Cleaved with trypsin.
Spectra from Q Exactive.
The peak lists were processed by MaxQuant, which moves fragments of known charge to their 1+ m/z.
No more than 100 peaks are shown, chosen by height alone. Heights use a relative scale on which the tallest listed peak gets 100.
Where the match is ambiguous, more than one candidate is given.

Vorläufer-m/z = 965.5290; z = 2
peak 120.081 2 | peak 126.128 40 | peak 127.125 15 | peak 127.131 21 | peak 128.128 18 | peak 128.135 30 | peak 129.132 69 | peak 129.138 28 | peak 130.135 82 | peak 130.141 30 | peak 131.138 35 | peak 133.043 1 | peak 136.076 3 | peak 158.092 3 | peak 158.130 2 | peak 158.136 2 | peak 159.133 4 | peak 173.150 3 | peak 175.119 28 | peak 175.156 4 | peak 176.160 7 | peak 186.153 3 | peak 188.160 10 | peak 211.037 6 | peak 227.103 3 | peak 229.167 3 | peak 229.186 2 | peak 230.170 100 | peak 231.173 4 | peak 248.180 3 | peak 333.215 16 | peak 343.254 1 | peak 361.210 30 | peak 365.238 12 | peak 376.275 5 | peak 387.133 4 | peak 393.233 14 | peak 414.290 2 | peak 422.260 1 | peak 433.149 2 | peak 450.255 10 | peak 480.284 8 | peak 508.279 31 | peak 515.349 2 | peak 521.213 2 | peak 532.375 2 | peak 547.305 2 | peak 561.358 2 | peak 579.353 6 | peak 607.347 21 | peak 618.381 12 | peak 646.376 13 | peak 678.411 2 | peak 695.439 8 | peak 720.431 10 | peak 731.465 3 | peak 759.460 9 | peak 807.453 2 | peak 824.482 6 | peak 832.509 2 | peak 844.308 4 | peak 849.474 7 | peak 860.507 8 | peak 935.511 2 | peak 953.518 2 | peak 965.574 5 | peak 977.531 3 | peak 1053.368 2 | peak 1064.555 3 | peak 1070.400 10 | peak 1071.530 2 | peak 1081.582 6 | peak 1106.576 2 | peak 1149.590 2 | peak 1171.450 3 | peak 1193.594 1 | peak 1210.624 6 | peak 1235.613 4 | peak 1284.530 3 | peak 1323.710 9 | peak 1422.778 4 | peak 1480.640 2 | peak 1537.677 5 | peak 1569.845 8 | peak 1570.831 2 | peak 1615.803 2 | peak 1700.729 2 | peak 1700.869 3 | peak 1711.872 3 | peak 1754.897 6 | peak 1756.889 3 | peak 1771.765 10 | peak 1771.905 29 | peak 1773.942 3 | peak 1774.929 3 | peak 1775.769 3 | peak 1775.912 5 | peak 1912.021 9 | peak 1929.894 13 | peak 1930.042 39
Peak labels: y1 +R at 175.12 | y2 +K[+229.1629] at 532.38 | y3 +Y at 695.44 | y4 +E at 824.48 | y5 +E at 953.52 | y6 +Q at 1081.58 | y7 +E at 1210.62 | y8 +L at 1323.71 | y9 +V at 1422.78 | y10 +F at 1569.85 | b1 +[+229.1629]-M at 361.21 | b2 +F at 508.28 | b3 +V at 607.35 | b4 +L at 720.43 | b5 +E at 849.47 | b6 +Q at 977.53 | b7 +E at 1106.58 | b8 +E at 1235.61 | y1-NH3 at 158.09 | y2-NH3 at 515.35 | y3-NH3 at 678.41 | y4-NH3 at 807.45 | y5-H2O at 935.51 | y6-NH3 at 1064.56 | y7-NH3 at 1193.59 | a1 at 333.22 | a2 at 480.28 | a3 at 579.35 | precursor at 1930.04 | immonium F at 120.08 | immonium Y at 136.08 | intact tag at 230.17 | tag reporter at 126.13 | tag reporter at 127.13 | tag reporter at 127.13 | tag reporter at 128.13 | tag reporter at 128.14 | tag reporter at 129.13 | tag reporter at 129.14 | tag reporter at 130.14 | tag reporter at 130.14 | tag reporter at 131.14 | intact tag M+1 at 231.17
Peptide call: [+229.1629]-MFVLEQEEYK[+229.1629]R
Estimated probability: 0.99
Modifications: a TMT 6/10/11-plex tag on the N-terminus and a TMT 6/10/11-plex tag on K10; Chemical formula: C82[13C]8H142N18[15N]2O24S; Calculated monoisotopic mass: 1929.0436 Da; Intensity explained: 72%; Measured neutral mass: 1929.043 Da